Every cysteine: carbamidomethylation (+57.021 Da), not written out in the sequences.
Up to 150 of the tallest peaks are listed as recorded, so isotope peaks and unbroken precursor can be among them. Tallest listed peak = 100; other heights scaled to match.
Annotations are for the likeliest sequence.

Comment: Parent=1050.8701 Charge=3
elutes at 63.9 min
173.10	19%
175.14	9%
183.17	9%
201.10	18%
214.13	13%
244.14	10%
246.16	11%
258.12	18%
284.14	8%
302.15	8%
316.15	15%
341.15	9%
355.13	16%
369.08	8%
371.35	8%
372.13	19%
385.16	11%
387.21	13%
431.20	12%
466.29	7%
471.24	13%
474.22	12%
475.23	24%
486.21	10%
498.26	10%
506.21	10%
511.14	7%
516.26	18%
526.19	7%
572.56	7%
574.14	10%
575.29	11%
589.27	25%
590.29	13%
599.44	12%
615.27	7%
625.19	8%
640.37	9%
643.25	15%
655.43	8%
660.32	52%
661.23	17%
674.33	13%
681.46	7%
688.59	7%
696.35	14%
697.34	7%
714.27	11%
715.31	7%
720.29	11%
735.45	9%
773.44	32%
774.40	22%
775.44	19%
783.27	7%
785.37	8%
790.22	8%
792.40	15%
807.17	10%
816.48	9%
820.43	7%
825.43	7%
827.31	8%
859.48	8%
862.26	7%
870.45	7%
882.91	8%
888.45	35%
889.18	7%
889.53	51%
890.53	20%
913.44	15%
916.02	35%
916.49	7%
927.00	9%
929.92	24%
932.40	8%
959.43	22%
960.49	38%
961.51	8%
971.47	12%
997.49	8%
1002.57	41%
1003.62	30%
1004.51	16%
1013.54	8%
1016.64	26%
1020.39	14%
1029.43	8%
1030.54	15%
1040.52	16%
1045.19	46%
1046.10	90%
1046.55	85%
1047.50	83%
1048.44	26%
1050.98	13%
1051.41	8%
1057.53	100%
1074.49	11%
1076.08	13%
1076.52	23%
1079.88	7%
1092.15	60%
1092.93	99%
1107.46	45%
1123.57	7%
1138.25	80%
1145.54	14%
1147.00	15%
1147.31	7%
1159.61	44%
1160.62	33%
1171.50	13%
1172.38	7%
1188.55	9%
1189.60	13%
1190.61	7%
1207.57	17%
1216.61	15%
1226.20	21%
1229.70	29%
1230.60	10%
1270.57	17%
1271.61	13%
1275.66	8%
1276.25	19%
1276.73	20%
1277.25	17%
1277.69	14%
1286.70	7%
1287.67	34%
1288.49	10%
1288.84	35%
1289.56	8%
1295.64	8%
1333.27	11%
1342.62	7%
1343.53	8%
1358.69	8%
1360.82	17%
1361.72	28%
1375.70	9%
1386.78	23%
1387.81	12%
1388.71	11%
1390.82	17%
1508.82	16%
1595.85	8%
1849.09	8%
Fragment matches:
246.16  y2
173.10  y3++
474.22  y4
575.29  y5
674.33  y6
775.44  y7
889.53  y8
1002.57  y9
1229.70  y11
316.15  b3
431.20  b4
643.25  b6
714.27  b7
1046.55  b11
1145.54  b12
1216.61  b13
1288.84  b26++
526.19  b5-H2O
625.19  b6-H2O
696.35  b7-H2O
783.27  b8-H2O
971.47  b10-H2O
1342.62  b15-H2O
720.29  b16-H2O++
516.26  a5
1188.55  b24++ or a13
1360.82  y12 or y27++
1045.19  precursor-H2O+++
697.34  b7-H2O 13C
890.53  y8 13C
1230.60  y11 13C
Match: EEGDIVASTSGVASGPVSFMNIINTVTEVVK - secure, 99%
PTMs: none; Formula: C136H224N34O49S; Monoisotopic mass: 3149.5802 Da; Cleavages seen: 16 of 30; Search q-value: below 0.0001; Species: Nitrosopumilus maritimus; Neutral mass: 3149.588 Da

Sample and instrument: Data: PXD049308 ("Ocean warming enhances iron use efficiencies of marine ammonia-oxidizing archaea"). The sample was taken from Nitrosopumilus maritimus SCM1. The digestion used trypsin. MS used: Orbitrap Fusion. Low-resolution MS/MS; allow 0.5 m/z on fragment masses.